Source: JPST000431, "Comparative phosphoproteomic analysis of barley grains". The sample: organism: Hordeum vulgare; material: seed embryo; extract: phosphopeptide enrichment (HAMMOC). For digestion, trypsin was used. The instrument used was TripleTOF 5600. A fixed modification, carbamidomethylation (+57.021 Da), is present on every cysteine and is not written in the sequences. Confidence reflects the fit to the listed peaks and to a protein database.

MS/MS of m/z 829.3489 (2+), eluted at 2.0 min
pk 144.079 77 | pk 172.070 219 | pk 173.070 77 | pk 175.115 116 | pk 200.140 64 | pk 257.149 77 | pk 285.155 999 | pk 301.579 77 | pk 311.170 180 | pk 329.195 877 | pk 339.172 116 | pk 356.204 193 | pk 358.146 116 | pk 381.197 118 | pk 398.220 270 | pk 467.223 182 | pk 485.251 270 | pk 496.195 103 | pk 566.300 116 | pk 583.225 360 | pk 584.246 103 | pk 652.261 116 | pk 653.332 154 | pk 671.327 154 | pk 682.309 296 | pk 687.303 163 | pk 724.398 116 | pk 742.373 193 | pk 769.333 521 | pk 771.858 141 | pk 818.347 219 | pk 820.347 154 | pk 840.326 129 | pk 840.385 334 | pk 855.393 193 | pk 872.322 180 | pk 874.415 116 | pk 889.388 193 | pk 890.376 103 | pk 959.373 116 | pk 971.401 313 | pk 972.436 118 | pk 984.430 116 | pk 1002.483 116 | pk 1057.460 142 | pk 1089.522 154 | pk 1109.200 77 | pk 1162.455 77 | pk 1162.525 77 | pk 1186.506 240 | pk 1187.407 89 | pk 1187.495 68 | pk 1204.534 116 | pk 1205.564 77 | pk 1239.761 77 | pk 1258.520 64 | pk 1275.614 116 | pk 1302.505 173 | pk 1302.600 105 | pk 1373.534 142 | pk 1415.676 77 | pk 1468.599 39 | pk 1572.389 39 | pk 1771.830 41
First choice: GNIADSEMASVSS[Phospho]PGR
Certainty: 99%
Elemental formula: C62H105N20O29PS
Precursor mass error: +1.1 ppm
Share of listed intensity explained: 59%
Backbone bonds with an ion: 11 of 15
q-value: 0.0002
Measured neutral mass: 1656.683 Da
Residues whose order the peaks leave open: G1-N2, S6-E7, P14-R16
Peak labels: y3 at 329.20, y4 at 496.20, y5 at 583.23, y6 at 682.31, y7 at 769.33, y9 at 971.40, y11 at 1187.50, y12 at 1302.51, y13 at 1373.53, b2 at 172.07, b3 at 285.16, b7 at 687.30, b8 at 818.35, b9 at 889.39, b12 at 1162.53, y4-H3PO4 at 398.22, y5-H3PO4 at 485.25, y8-H3PO4 at 742.37, y10-H3PO4 at 1002.48, y11-H3PO4 at 1089.52, y12-H3PO4 at 1204.53, y14-H2O at 1468.60, b4-NH3 at 339.17, b10-NH3 at 959.37, b11-H2O at 1057.46, a2 at 144.08, prec-H2O^2 at 820.35